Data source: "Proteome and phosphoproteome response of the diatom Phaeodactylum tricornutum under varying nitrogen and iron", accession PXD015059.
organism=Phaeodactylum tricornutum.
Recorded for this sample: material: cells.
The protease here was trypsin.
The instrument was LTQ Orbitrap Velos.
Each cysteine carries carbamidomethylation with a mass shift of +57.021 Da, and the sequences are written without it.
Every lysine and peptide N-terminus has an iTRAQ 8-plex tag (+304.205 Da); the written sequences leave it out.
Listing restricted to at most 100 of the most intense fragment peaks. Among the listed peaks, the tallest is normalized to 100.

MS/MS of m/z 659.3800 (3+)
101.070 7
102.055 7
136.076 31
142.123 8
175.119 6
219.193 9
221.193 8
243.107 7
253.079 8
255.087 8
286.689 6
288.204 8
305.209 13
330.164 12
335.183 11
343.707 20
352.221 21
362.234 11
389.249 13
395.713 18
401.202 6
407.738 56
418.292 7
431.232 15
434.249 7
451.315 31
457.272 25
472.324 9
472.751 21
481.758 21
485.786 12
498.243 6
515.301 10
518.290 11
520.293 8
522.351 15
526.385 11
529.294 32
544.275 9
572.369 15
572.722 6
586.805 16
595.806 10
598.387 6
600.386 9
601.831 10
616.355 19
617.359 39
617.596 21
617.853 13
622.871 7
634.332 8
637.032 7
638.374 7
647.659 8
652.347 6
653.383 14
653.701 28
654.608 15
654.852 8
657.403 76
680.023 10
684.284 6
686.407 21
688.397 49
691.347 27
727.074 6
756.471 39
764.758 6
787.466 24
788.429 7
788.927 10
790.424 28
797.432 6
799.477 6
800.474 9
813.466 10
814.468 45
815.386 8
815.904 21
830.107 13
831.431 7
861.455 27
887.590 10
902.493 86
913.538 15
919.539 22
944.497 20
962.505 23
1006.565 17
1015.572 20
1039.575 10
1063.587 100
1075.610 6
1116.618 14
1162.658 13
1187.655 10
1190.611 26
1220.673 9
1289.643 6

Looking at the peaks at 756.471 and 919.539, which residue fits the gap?
The spacing comes out at 163.068. That corresponds to tyrosine (Y), residue mass 163.063.

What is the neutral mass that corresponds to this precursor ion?
It comes to 1975.118 Da, via (m/z − 1.00728) × 3.

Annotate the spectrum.
175.119 → y1 +R
288.204 → y2 +L
472.324 → y4 +AI
600.386 → y5 +Q
657.403 → y6 +G
756.471 → y7 +V
919.539 → y8 +Y
1006.565 → y9 +S
1063.587 → y10 +G
1162.658 → y11 +V
362.234 → b1 +G
572.369 → b3 +PL
686.407 → b4 +N
814.468 → b5 +Q
913.538 → b6 +V
1039.575 → b8-H2O
653.383 → p-H2O+++
653.701 → p-NH3+++
101.070 → immonium Q
136.076 → immonium Y

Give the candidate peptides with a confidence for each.
  GPLNQVGSYVGQAILR - 99%

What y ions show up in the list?
y1, y2, y4, y5, y6, y7, y8, y9, y10 and y11.

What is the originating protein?
Autophagy-related protein (PTTT1_LOCUS28038, A0A8J9SNZ9), residues 99 to 114.

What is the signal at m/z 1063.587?
The m/z 1063.587 peak is y10, meaning the last 10 residues (GSYVGQAILR), charge 1+.

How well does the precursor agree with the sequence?
theoretical_mz=659.3792; error=+1.2 ppm.